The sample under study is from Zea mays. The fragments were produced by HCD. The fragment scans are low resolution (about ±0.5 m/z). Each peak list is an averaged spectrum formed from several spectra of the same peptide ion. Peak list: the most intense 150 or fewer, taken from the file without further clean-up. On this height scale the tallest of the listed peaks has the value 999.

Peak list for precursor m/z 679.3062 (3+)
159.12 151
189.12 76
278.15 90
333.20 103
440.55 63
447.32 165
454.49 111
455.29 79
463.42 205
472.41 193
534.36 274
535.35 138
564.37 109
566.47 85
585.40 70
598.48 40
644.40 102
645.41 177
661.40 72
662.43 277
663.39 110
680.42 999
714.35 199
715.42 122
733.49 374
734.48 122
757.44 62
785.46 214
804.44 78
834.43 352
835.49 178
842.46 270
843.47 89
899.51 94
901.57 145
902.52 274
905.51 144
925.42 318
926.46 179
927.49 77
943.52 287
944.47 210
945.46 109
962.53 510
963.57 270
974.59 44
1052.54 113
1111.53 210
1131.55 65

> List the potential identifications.
NGYHGNAAGTMGATAQSNWK
Probability: 99%
Runners-up: none found

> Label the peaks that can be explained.
159.12: imm W, 333.20: y2, 447.32: y3, 463.42: b10-H2O 2+, 472.41: b10 2+, 534.36: y4, 566.47: b12 2+, 644.40: y5-H2O, 645.41: y5-NH3, 662.43: y5, 663.39: y5 isotope, 714.35: b7, 733.49: y6, 734.48: y6 isotope, 757.44: a8, 785.46: b8, 834.43: y7, 835.49: y7 isotope, 842.46: b9, 843.47: b9 isotope, 905.51: y8, 943.52: b10, 944.47: b10 isotope, 962.53: y9, 963.57: y9 isotope, 1131.55: b12

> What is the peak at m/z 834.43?
The annotation at m/z 834.43 is y7, which stands for the last 7 residues (TAQSNWK), charge 1+.